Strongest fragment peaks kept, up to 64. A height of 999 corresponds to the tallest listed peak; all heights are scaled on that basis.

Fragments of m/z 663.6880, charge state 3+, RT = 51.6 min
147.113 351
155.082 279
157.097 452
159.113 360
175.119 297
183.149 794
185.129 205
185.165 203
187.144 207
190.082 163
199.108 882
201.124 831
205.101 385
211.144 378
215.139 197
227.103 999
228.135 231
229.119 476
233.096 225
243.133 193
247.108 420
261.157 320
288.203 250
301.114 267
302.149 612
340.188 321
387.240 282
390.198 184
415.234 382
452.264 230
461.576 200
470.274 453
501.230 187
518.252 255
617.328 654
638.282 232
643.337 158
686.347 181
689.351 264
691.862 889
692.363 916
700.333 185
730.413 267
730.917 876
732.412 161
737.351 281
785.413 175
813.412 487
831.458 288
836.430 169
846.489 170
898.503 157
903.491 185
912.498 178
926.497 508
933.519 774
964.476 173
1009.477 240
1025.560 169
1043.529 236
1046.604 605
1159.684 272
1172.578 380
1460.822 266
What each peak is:
175.119 y1
201.124 a2
229.119 b2
301.114 internal-DGQ
302.149 internal-PGF
415.234 y7-NH3 2+
452.264 y4-H2O
470.274 y4
730.917 y13 2+
846.489 y7
933.519 y8
1046.604 y9
1159.684 y10
1460.822 y13
Call: VEDGQPGFIISTFKPTPR (confidence 90%)
Modifications: none
Molecular formula: C91H141N23O27
Mass error: +2.7 ppm
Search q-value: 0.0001
Measured neutral mass: 1988.042 Da
Residues the ladder does not order: V1-E2, D3-Q5, P6-F8, T12-K14, P15-P17
Likely also present: TMEGDC(+57.02)EVAYTIVQEGGK (3+, m/z 662.97): y1 147.113, b2 233.096, y3 261.157, y4 390.198, y6 617.328, y7 730.413, y8 831.458

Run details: Enzymatic digestion was performed using trypsin. Method used for fragmentation: HCD.